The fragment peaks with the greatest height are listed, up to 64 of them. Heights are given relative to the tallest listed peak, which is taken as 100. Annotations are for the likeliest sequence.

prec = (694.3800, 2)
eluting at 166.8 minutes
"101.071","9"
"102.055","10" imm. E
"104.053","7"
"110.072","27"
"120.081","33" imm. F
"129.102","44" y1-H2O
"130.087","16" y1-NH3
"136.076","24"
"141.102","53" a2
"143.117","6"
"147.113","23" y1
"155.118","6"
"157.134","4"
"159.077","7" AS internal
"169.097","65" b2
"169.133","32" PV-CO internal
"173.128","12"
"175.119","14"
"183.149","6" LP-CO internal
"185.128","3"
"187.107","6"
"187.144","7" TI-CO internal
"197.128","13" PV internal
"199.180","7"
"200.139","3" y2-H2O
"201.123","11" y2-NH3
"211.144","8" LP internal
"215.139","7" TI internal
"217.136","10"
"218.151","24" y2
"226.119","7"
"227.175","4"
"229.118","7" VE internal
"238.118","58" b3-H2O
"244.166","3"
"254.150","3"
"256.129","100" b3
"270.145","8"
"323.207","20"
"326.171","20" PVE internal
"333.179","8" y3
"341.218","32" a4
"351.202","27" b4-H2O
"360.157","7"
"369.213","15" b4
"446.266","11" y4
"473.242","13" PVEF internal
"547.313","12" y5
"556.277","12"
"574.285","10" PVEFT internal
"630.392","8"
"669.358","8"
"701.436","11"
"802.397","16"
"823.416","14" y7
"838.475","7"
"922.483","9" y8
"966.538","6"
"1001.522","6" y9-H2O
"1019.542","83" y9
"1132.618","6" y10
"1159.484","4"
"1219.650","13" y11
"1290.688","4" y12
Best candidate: PASLPVEFTIDAK [99%]
Chemical formula: C64H102N14O20
Intensity explained: 76%
Organism: Homo sapiens
Observed mass: 1386.745 Da

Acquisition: Source species: Homo sapiens. Conditions of this sample: material: cell line; strain: OVSAHO. Precursor fragmentation: HCD.